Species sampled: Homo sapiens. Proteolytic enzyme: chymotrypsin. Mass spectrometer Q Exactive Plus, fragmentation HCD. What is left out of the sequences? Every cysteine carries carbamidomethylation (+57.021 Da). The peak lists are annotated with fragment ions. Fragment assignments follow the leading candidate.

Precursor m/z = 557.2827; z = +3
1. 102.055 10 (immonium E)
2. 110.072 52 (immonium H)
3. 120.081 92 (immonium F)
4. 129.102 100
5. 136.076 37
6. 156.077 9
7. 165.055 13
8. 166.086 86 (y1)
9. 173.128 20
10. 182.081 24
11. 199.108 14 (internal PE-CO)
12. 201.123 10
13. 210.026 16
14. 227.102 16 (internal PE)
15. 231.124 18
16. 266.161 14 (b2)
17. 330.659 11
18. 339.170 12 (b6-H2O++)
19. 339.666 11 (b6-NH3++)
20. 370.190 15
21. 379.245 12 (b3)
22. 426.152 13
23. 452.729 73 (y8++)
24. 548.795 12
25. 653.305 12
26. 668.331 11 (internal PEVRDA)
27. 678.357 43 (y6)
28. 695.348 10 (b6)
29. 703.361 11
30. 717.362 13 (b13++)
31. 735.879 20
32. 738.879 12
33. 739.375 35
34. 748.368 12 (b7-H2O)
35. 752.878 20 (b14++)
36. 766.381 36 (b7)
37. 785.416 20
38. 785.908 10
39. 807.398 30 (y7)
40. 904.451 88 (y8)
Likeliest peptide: KHINDSAPEVRDAAF
Confidence: 99%
Lower-ranked matches: none
PTMs: none | Chemical formula: C72H112N22O24 | Theoretical neutral mass: 1668.8220 Da | Precursor mass error: +2.6 ppm | Matched intensity: 61% | Measured neutral mass: 1668.826 Da | Residues whose order the peaks leave open: K1-H2, N4-S6, V10-A13